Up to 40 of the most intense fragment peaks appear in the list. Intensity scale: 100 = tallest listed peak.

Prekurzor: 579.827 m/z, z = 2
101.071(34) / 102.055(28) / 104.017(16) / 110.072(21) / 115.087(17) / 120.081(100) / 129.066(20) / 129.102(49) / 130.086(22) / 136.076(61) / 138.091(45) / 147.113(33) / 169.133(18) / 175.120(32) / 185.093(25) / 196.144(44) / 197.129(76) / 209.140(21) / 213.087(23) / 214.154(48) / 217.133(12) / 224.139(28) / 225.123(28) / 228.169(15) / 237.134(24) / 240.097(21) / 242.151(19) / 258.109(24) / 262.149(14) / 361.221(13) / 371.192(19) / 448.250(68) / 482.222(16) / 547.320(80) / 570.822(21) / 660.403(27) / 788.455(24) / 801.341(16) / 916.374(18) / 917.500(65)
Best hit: QLEQLVSVSR
Confidence: 99%
Molecular formula: C49H87N15O17 | Bond coverage: 8 of 9 | Protein match: RNA polymerase sigma factor SigI (sigI, O31654) | Organism: Bacillus subtilis
Fragment assignments: 175.120 (y1); 262.149 (y2); 361.221 (y3); 448.250 (y4); 547.320 (y5); 660.403 (y6); 788.455 (y7); 917.500 (y8); 242.151 (b2); 371.192 (b3); 224.139 (b2-18); 225.123 (b2-17); 482.222 (b4-17); 101.071 (a1); 214.154 (a2); 570.822 (precursor-18^2); 240.097 (EQ-18 internal); 258.109 (EQ internal); 102.055 (Imm-E)

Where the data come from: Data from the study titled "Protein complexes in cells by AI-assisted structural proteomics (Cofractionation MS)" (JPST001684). Origin (species): Bacillus subtilis subsp. subtilis str. 168. Conditions of this sample: strain: 168. Proteins were cut into peptides with trypsin. Data acquired on Q Exactive.